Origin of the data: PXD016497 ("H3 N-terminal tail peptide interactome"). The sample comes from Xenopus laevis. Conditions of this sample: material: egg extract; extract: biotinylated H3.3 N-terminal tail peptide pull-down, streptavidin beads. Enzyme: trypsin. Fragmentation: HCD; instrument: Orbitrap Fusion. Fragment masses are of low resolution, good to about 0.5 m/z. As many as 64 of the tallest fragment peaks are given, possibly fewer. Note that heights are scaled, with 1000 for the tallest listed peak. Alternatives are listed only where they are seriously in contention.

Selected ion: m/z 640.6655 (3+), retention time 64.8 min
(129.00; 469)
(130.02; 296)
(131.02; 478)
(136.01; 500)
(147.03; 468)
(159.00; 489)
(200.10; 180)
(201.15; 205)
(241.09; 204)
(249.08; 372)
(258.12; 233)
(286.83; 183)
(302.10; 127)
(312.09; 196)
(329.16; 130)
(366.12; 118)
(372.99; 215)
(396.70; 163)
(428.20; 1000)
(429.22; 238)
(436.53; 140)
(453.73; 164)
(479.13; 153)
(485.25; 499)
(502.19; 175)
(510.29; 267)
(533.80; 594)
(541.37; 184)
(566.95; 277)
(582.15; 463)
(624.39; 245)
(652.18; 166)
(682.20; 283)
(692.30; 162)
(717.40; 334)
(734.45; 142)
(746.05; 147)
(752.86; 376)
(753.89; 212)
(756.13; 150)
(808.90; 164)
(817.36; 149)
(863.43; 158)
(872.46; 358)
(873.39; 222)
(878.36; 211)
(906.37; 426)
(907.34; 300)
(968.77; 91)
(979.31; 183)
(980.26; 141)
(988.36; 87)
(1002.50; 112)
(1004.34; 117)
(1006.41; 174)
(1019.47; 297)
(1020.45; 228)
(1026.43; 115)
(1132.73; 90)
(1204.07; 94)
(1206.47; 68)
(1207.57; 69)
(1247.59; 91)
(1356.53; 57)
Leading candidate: SAQEAADDIINNHLPALK
Reliability: very strong, 99%
Modified residues: none
Precursor error: -0.1 ppm
Share of listed intensity explained: 50%
Bond coverage: 12 of 17
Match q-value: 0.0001
Observed mass: 1918.975 Da
Order taken from the database: S1-A2, A6-D7, N12-H13, P15-L17
Peaks accounted for: [(129.00, "y1-H2O"), (131.02, "a2"), (147.03, "y1"), (159.00, "b2"), (396.70, "y7(2+)"), (428.20, "y4"), (429.22, "y4 iso1"), (453.73, "y8(2+)"), (510.29, "y9(2+)"), (541.37, "y5"), (566.95, "y10(2+)"), (624.39, "y11(2+)"), (682.20, "y12(2+) or b13-NH3(2+)"), (717.40, "y13(2+)"), (752.86, "y14(2+)"), (817.36, "y15(2+)"), (872.46, "y16-H2O(2+)"), (878.36, "b17-H2O(2+)"), (906.37, "y8"), (907.34, "y8 iso1"), (1002.50, "y9-NH3"), (1019.47, "y9"), (1020.45, "y9 iso1"), (1132.73, "y10"), (1247.59, "y11")]